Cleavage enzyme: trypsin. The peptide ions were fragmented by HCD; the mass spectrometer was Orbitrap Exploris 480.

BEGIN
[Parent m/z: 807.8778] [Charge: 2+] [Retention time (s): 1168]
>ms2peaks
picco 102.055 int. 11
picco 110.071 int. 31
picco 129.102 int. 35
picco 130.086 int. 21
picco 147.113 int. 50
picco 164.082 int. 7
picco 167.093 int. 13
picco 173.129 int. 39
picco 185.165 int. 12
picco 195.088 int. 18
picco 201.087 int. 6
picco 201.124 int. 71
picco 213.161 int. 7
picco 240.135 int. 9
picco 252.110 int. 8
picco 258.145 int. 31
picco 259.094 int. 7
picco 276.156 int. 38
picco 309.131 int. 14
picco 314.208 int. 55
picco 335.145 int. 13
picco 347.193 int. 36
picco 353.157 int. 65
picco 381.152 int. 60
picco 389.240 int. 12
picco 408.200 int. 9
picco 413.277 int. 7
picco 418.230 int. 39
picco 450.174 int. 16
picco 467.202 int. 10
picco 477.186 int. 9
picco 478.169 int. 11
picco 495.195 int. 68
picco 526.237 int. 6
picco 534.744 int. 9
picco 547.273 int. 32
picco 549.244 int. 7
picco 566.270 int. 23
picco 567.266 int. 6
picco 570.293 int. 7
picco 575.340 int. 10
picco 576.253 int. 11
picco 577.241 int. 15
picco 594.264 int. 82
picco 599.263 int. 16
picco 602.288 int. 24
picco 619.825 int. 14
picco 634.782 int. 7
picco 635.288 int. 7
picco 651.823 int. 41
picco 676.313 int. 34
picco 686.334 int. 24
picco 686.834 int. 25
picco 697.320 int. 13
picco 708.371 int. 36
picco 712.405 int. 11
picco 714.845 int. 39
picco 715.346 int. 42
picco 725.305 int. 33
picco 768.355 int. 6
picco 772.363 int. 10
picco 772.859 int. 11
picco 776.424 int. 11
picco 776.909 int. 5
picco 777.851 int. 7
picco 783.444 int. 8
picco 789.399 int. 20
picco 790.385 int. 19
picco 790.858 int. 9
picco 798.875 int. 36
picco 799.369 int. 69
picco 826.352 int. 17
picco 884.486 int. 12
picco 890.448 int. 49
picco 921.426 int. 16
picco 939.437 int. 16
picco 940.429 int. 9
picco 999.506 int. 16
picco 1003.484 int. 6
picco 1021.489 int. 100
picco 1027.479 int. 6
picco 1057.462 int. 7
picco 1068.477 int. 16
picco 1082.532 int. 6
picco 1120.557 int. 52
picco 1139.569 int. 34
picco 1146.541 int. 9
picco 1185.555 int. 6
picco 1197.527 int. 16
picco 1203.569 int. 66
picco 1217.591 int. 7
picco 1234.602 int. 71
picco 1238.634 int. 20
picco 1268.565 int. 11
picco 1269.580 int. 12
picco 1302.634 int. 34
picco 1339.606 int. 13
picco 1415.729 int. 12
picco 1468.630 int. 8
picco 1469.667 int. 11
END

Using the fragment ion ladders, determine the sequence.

The precursor is at m/z 807.8778, its charge is 2+, and its neutral mass is 1613.741 Da.

Starting from water plus a proton (19.018), the y series reads from the C-terminus:
y1 147.113: +128.095 = K
y2 276.156: +129.043 = E
y3 347.193: +71.037 = A
y4 418.230: +71.037 = A
y5 547.273: +129.043 = E
y6 676.313: +129.040 = E
y7 789.399: +113.086 = L/I
y8 890.448: +101.049 = T
y9 1021.489: +131.041 = M
y10 1120.557: +99.068 = V
y11 1234.602: +114.045 = N
Step from the last y ion to MH+: 380.15 = an unresolved gap

b ladder, read from the N-terminal end, beginning with a proton (1.007):
b? 381.152: +380.145 = an unresolved gap
b? 495.195: +114.043 = N
b? 594.264: +99.069 = V
b? 725.305: +131.041 = M
b? 826.352: +101.047 = T
b? 939.437: +113.085 = L/I
b? 1068.477: +129.040 = E
b? 1197.527: +129.050 = E
b? 1268.565: +71.038 = A
b? 1339.606: +71.041 = A
b? 1468.630: +129.024 = E
Last b ion to MH+ minus water: 128.11 = K

Result: [gap 380.145]NVMTLEEAAEK, incomplete where a mass is shown. L is written for L/I.

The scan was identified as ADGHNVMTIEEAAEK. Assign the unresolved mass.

380.145 = ADGH (calculated 380.144)
Whole peptide: calculated 1613.736 Da, measured 1613.741.

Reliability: 99%
Ions assigned: 102.055 (imm. E), 110.071 (imm. H), 129.102 (y1-H2O), 130.086 (y1-NH3), 147.113 (y1), 167.093 (GH-CO internal), 195.088 (GH internal), 201.087 (EA internal), 252.110 (HN internal), 258.145 (y2-H2O), 259.094 (EE internal), 276.156 (y2), 309.131 (GHN internal), 347.193 (y3), 353.157 (a4), 381.152 (b4), 408.200 (GHNV internal), 418.230 (y4), 467.202 (a5), 477.186 (b5-H2O), 478.169 (b5-NH3), 495.195 (b5), 534.744 (b10^2), 547.273 (y5), 566.270 (a6), 576.253 (b6-H2O), 577.241 (b6-NH3), 594.264 (b6), 599.263 (b11^2), 634.782 (b12^2), 635.288 (b12^2 iso1), 676.313 (y6), 686.334 (y12^2), 686.834 (y12^2 iso1), 714.845 (y13^2), 715.346 (y13^2 iso1), 725.305 (b7), 772.363 (y14^2), 772.859 (y14^2 iso1), 789.399 (y7), 798.875 (p-H2O^2), 799.369 (p-NH3^2), 826.352 (b8), 890.448 (y8), 921.426 (b9-H2O), 939.437 (b9), 1003.484 (y9-H2O), 1021.489 (y9), 1068.477 (b10), 1120.557 (y10), 1197.527 (b11), 1234.602 (y11), 1268.565 (b12), 1269.580 (b12 iso1), 1339.606 (b13), 1468.630 (b14)
Further peaks fit a co-eluting peptide: TVIVGM(ox)DTAHSVLEK, 2+, precursor 808.43. Ions: 201.124 (b2), 314.208 (b3), 389.240 (y3), 413.277 (b4), 575.340 (y5), 712.405 (y6), 884.486 (y8), 999.506 (y9), 1146.541 (y10), 1203.569 (y11), 1302.634 (y12), 1415.729 (y13)